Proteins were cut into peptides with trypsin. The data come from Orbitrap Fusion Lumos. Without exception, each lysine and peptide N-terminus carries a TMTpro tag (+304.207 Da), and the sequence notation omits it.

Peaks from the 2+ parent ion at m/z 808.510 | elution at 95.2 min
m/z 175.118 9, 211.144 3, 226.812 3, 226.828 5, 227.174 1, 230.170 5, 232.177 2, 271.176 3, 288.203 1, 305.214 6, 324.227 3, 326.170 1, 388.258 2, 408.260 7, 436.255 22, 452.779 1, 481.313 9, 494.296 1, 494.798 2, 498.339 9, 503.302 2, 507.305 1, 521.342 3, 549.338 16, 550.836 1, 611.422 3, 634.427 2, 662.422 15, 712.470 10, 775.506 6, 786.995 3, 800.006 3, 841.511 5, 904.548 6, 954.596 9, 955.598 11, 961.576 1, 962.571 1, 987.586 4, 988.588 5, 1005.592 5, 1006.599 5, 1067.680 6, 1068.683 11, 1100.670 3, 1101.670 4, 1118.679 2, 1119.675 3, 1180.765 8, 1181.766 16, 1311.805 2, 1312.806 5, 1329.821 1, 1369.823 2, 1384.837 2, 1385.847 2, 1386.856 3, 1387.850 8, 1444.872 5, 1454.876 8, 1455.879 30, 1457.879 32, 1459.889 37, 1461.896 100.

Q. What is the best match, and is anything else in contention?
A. MLIIETLPLLR (confident)

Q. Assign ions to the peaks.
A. 175.118 (y1), 271.176 (y2-NH3), 288.203 (y2), 305.214 (cleaved tag), 324.227 (int. LPL), 408.260 (a1), 436.255 (b1), 481.313 (y4-NH3), 498.339 (y4), 521.342 (a2), 549.338 (b2), 611.422 (y5), 634.427 (a3), 662.422 (b3), 712.470 (y6), 775.506 (b4), 841.511 (y7), 904.548 (b5), 954.596 (y8), 987.586 (b6-H2O), 988.588 (b6-H2O+i), 1005.592 (b6), 1006.599 (b6+i), 1067.680 (y9), 1100.670 (b7-H2O), 1101.670 (b7-H2O+i), 1118.679 (b7), 1119.675 (b7+i), 1180.765 (y10)

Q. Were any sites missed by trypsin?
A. The peptide contains none.